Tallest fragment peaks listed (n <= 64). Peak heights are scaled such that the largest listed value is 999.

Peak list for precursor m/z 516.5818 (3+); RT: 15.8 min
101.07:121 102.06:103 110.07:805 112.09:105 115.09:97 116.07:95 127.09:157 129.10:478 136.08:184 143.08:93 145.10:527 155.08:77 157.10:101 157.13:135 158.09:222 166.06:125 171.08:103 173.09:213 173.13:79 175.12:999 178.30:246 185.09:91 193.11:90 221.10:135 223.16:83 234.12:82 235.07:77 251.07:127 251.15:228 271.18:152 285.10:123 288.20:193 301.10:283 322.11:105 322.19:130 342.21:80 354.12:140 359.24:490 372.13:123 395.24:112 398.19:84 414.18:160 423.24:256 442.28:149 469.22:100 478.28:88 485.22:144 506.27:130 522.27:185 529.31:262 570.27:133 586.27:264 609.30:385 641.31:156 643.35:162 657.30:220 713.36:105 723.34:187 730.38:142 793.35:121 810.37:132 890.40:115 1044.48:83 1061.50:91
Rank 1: TAIHM(+15.99)APSNSM(+31.99)ALR, 0.90
Modified residues: oxidation on M5 and dioxidation on M11
Molecular formula: C62H106N20O22S2
Precursor error: +0.2 ppm
Backbone bonds with an ion: 11 of 13
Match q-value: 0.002
Protein match: Cubilin (O3P69_001286, A0AAW0URK2)
Organism: Scylla paramamosain
Residues whose order the peaks leave open: T1-A2, I3-H4
Ion assignments: 175.12 (y1), 110.07 (H immonium), 145.10 (a2), 359.24 (y3), 609.30 (y5), 423.24 (b4), 251.15 (IH internal), 158.09 (y1-NH3), 173.09 (b2), 288.20 (y2), 723.34 (y6), 522.27 (y4), 641.31 (b6), 271.18 (y2-NH3), 570.27 (b5), 810.37 (y7), 322.19 (AIH internal), 506.27 (b5-CH4SO), 251.07 (SM(+31.99) internal), 285.10 (HM(+15.99) internal), 793.35 (y7-NH3), 890.40 (y8-NH3), 395.24 (a4), 112.09 (R-NH3 immonium), 322.11 (SM(+31.99)A internal), 157.10 (PS-CO internal), 469.22 (AIHM(+15.99) internal), 185.09 (PS internal), 1061.50 (y10-CH4SO), 398.19 (IHM(+15.99) internal), 223.16 (IH-CO internal), 342.21 (y3-NH3), 235.07 (M(+31.99)A internal), 155.08 (b2-H2O)

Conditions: The sample was prepared from Scylla paramamosain. Protease: trypsin. How were the spectra acquired? On Orbitrap Fusion Lumos, using HCD.